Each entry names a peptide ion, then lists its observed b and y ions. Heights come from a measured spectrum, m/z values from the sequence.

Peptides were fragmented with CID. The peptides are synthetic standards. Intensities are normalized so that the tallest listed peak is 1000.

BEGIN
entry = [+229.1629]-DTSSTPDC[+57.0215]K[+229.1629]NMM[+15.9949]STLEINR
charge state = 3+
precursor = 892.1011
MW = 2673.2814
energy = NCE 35
#m/z	Abund	annotation
345.197	10	b1
402.246	10	y3
721.357	20	b5
725.866	10	b9^2+
782.888	20	b10^2+
832.452	20	y7
848.408	30	b11^2+
871.433	1000	y12^2+
933.436	80	b7
977.473	10	y14^2+
1137.029	20	b16^2+
1165.553	10	y18^2+
1250.592	20	b18^2+
END

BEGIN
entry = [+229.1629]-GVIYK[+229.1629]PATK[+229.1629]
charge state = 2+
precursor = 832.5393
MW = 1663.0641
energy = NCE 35
#m/z	Abund	annotation
287.192	50	b1
376.276	310	y1
386.260	200	b2
477.323	150	y2
499.344	220	b3
501.839	40	y5^2+
510.336	40	b5^2+
548.361	50	y3
583.371	160	y6^2+
594.381	70	b7^2+
639.913	100	y7^2+
645.413	1000	y4
662.407	150	b4
689.447	60	y8^2+
1002.671	160	y5
1019.665	650	b5
1116.718	30	b6
1165.734	230	y6
1187.755	70	b7
1278.819	130	y7
1288.803	50	b8
1377.887	40	y8
END

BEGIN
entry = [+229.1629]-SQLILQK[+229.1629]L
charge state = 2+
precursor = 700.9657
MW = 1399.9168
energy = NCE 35
#m/z	Abund	annotation
317.202	90	b1
445.261	230	b2
489.360	270	y2
558.345	430	b3
617.418	320	y3
635.418	1000	b7^2+
671.429	490	b4
730.502	530	y4
784.513	290	b5
843.586	370	y5
912.572	220	b6
956.671	220	y6
1084.729	130	y7
END

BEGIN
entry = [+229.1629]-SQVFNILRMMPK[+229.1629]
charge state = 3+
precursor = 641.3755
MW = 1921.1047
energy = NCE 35
#m/z	Abund	annotation
237.168	34	y2^2+
317.202	85	b1
368.208	17	y4^2+
376.276	407	y1
445.261	169	b2
446.259	85	y5^2+
473.328	1000	y2
502.801	51	y6^2+
544.329	305	b3
559.343	102	y7^2+
594.359	424	b8^2+
604.369	305	y3
616.364	68	y8^2+
659.879	203	b9^2+
689.899	254	y9^2+
691.398	186	b4
725.399	237	b10^2+
735.409	356	y4
739.433	186	y10^2+
773.925	153	b11^2+
803.462	356	y11^2+
805.441	407	b5
891.511	34	y5
918.525	288	b6
1004.595	17	y6
1031.609	68	b7
1318.750	17	b9
1449.791	68	b10
END

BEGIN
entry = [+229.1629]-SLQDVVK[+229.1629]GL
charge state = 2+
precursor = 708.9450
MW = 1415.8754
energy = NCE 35
#m/z	Abund	annotation
317.202	130	b1
430.286	130	b2
546.381	300	y3
550.847	50	y8^2+
558.345	220	b3
614.887	1000	b7^2+
643.398	330	b8^2+
645.450	270	y4
673.372	930	b4
744.518	690	y5
772.440	230	b5
859.545	230	y6
871.509	230	b6
987.604	160	y7
1100.688	110	y8
END

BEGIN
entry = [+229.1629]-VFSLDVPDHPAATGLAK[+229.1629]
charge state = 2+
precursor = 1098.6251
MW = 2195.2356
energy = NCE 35
#m/z	Abund	annotation
329.239	50	b1
376.276	83	y1
447.313	67	y2
476.307	83	b2
560.397	50	y3
563.339	83	b3
605.343	33	y10^2+
617.418	67	y4
668.859	17	b10^2+
676.423	150	b4
703.404	17	y12^2+
704.377	33	b11^2+
718.466	100	y5
789.503	133	y6
790.420	83	b13^2+
791.450	1000	b5
860.540	183	y7
875.472	33	b15^2+
890.518	633	b6
910.991	100	b16^2+
934.509	50	y16^2+
957.593	483	y8
987.571	17	b7
1102.598	67	b8
1209.679	50	y10
1239.657	133	b9
1306.732	600	y11
1405.800	300	y12
1520.827	67	y13
1820.974	33	b16
1868.011	17	y16
END

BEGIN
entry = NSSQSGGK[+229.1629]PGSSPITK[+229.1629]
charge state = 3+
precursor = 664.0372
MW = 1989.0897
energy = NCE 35
#m/z	Abund	annotation
202.082	34	b2
289.114	17	b3
344.234	138	y4^2+
376.276	172	y1
387.750	69	y5^2+
417.173	69	b4
431.266	34	y6^2+
459.777	86	y7^2+
477.323	293	y2
488.256	310	b8^2+
504.205	103	b5
508.303	1000	y8^2+
536.783	69	b9^2+
561.226	52	b6
565.294	121	b10^2+
590.407	103	y3
608.810	138	b11^2+
618.248	103	b7
652.326	500	b12^2+
686.932	138	y9^2+
687.460	793	y4
700.852	52	b13^2+
715.443	259	y10^2+
743.953	517	y11^2+
757.394	155	b14^2+
774.492	241	y5
787.469	862	y12^2+
807.918	103	b15^2+
851.499	345	y13^2+
861.524	69	y6
895.015	138	y14^2+
918.546	224	y7
975.506	310	b8
1015.599	604	y8
1072.558	34	b9
1303.644	17	b12
END

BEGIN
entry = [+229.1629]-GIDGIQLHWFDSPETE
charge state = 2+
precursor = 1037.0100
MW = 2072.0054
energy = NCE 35
#m/z	Abund	annotation
400.276	80	b2
475.203	210	y4
515.303	1000	b3
532.309	170	b8^2+
562.235	140	y5
572.324	60	b4
625.348	130	b9^2+
677.262	40	y6
685.408	120	b5
694.810	10	y11^2+
698.882	210	b10^2+
751.352	10	y12^2+
756.396	520	b11^2+
779.862	10	y13^2+
799.912	380	b12^2+
813.467	260	b6
824.331	110	y7
837.376	20	y14^2+
848.438	60	b13^2+
893.918	30	y15^2+
912.960	430	b14^2+
926.551	520	b7
963.483	270	b15^2+
1010.410	270	y8
1063.610	510	b8
1147.469	200	y9
1249.689	360	b9
1260.553	70	y10
1388.612	30	y11
1396.757	140	b10
1501.696	10	y12
1511.784	350	b11
1558.717	480	y13
1598.816	180	b12
1673.744	70	y14
END

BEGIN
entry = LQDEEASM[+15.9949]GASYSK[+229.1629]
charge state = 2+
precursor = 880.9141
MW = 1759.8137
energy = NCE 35
#m/z	Abund	annotation
357.177	30	b3
376.276	270	y1
463.308	690	y2
486.219	50	b4
538.268	20	y8^2+
573.787	30	y9^2+
615.262	90	b5
626.371	470	y3
638.308	10	y10^2+
686.299	170	b6
702.829	60	y11^2+
713.403	1000	y4
760.343	150	y12^2+
773.331	110	b7
784.440	200	y5
824.372	90	y13^2+
841.462	850	y6
920.367	190	b8
977.388	60	b9
988.497	350	y7
1048.425	300	b10
1075.529	700	y8
1135.457	140	b11
1146.566	500	y9
1275.609	150	y10
1298.521	220	b12
1385.553	130	b13
1404.651	60	y11
1519.678	150	y12
END

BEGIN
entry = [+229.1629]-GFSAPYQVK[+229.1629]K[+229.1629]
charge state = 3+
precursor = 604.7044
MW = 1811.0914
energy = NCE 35
#m/z	Abund	annotation
188.642	30	y1^2+
287.192	180	b1
367.270	160	y2^2+
376.276	520	y1
416.805	370	y3^2+
434.260	230	b2
480.834	370	y4^2+
521.292	300	b3
562.366	100	y5^2+
592.329	1000	b4
610.892	540	y6^2+
646.411	290	y7^2+
689.382	350	b5
718.919	560	b9^2+
733.534	420	y2
763.461	230	y9^2+
832.602	250	y3
852.445	240	b6
960.661	60	y4
980.504	190	b7
1079.572	120	b8
1123.724	40	y5
1220.777	140	y6
END

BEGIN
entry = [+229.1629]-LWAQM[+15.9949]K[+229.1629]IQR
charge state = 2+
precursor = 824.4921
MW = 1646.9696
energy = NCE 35
#m/z	Abund	annotation
303.178	111	y2
343.254	815	b1
387.263	37	y4^2+
416.262	111	y3
529.334	629	b2
560.329	74	y7^2+
600.371	444	b3
616.865	74	b6^2+
653.369	481	y8^2+
673.407	222	b7^2+
728.429	444	b4
737.436	444	b8^2+
773.519	1000	y4
875.465	148	b5
920.555	111	y5
1048.614	259	y6
1119.651	629	y7
1232.723	111	b6
1305.730	741	y8
1345.807	148	b7
1473.865	593	b8
END

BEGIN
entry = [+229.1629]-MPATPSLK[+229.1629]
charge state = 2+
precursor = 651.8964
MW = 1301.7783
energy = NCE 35
#m/z	Abund	annotation
337.226	10	y4^2+
361.211	490	b1
376.276	100	y1
458.263	10	b2
471.795	30	y7^2+
489.360	40	y2
529.301	50	b3
576.392	30	y3
630.348	270	b4
673.445	390	y4
774.492	70	y5
814.433	20	b6
845.529	30	y6
927.517	40	b7
942.582	1000	y7
END